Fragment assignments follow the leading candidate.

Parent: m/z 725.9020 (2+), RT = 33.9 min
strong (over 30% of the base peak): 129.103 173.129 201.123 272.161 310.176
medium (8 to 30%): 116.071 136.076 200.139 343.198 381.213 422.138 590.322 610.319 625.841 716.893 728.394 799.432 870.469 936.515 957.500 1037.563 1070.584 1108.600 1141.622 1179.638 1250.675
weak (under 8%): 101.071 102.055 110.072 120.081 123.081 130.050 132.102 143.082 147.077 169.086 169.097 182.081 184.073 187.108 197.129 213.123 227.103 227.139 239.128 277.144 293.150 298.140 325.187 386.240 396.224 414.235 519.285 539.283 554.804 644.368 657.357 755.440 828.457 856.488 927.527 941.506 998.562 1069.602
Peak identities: 101.071 (Imm-Q) | 102.055 (Imm-E) | 136.076 (Imm-Y) | 143.082 (AA internal) | 173.129 (a2) | 182.081 (y1) | 200.139 (AK internal) | 201.123 (b2) | 272.161 (b3) | 293.150 (y2-NH3) | 310.176 (y2) | 325.187 (b4-H2O) | 343.198 (b4) | 381.213 (y3) | 386.240 (a5) | 396.224 (b5-H2O) | 414.235 (b5) | 519.285 (y9^2+) | 554.804 (y10^2+) | 590.322 (y11^2+) | 625.841 (y12^2+) | 716.893 (p-H2O^2+) | 828.457 (b9) | 936.515 (y8) | 957.500 (b10) | 1037.563 (y9) | 1070.584 (b11) | 1108.600 (y10) | 1141.622 (b12) | 1179.638 (y11) | 1250.675 (y12)
Top hit: SLAAATGKQELAKY
Probability correct: 0.99
Precursor error: +4.6 ppm; Explained intensity: 62%; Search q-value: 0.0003; Protein match: Somatostatin (Sst, P60041); Location: 38-51; Organism: Mus musculus; Residues whose order the peaks leave open: S1-L2, G7-Q9

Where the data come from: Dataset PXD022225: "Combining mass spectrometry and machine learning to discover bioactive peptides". Origin (species): Mus musculus. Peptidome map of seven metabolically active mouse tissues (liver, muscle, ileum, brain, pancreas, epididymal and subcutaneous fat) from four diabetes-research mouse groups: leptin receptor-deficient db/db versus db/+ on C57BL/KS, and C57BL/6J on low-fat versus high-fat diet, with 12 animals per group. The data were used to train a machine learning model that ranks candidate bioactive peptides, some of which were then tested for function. No protease was added before measurement. Fragmented by HCD.